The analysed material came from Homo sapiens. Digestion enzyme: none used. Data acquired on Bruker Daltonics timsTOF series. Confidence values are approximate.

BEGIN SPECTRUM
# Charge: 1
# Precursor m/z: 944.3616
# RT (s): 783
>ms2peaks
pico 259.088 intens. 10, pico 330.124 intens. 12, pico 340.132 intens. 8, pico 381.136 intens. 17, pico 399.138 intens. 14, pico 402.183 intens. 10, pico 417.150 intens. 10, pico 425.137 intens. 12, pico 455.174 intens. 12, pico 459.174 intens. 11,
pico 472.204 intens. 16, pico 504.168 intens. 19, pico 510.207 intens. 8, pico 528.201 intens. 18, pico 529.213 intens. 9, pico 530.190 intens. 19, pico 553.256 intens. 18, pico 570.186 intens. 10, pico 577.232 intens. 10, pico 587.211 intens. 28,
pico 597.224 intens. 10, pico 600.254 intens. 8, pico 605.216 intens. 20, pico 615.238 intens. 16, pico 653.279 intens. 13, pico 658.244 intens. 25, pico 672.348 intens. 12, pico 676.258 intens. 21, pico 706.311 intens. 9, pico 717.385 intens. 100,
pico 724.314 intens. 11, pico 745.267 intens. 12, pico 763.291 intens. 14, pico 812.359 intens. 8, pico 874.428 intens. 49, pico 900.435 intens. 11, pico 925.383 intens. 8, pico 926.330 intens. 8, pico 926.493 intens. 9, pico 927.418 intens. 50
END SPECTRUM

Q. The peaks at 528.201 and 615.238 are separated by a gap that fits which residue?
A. The spacing of 87.037 matches serine (S), whose residue mass is 87.032.

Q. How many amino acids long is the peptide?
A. 9 residues long.

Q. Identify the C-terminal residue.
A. Y, that is, tyrosine.

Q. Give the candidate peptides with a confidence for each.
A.
  EEASMGASY (confidence 99%)

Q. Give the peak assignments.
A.
b2	259.088
b3	330.124
b4-18	399.138
b4	417.150
y5-18	510.207
y5	528.201
y5+i	529.213
b5-18	530.190
b6-18	587.211
y6-18	597.224
b6	605.216
y6	615.238
b7-18	658.244
b7	676.258
b8-18	745.267
b8	763.291
precursor-18	926.330

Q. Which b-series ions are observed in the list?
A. b2, b3, b4, b6, b7 and b8.

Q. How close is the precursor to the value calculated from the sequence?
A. The deviation from the calculated m/z of 944.3666 is -5.3 ppm.

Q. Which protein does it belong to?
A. Fanconi anemia group D2 protein (FANCD2, Q9BXW9), residues 123 to 131.

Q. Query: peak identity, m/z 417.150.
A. You are looking at b4 at m/z 417.150, which corresponds to the first 4 residues (EEAS), charge 1+.